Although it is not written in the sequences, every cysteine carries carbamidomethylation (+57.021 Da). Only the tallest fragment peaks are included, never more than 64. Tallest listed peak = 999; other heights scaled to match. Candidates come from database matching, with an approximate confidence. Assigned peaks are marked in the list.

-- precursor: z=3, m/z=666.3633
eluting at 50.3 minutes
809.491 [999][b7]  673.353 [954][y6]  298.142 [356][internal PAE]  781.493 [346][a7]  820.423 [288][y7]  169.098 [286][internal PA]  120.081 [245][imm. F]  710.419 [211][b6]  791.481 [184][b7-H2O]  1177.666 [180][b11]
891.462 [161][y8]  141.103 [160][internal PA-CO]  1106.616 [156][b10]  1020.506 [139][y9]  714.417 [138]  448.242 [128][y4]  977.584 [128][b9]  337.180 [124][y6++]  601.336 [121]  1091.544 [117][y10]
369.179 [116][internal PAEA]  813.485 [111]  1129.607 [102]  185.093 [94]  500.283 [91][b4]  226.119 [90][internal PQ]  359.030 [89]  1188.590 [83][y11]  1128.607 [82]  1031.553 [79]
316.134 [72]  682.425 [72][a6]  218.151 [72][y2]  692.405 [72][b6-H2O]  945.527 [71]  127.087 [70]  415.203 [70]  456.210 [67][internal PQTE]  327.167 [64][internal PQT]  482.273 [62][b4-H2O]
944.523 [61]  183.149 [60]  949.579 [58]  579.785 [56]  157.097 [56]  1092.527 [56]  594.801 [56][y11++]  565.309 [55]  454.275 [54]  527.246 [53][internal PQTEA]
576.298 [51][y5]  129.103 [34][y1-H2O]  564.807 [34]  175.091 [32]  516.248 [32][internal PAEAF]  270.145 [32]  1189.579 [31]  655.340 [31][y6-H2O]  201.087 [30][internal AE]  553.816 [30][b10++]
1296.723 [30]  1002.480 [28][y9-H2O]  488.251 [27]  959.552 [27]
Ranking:
1. ETLRPIVPAEAFPQTEAK: 99%
Modified residues: none
Formula: C90H145N23O28
Monoisotopic mass: 1996.0629 Da
Mass error: +2.6 ppm
Explained intensity: 78%
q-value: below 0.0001
Order not fixed by the main ion series: E1-R4, P5-I6, T15-E16, A17-K18

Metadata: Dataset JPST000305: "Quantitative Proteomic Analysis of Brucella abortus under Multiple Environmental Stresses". Origin (species): Brucella abortus. Sample details: strain: 104-M; material: cells. The proteins underwent trypsin digestion. Acquisition instrument: Q Exactive.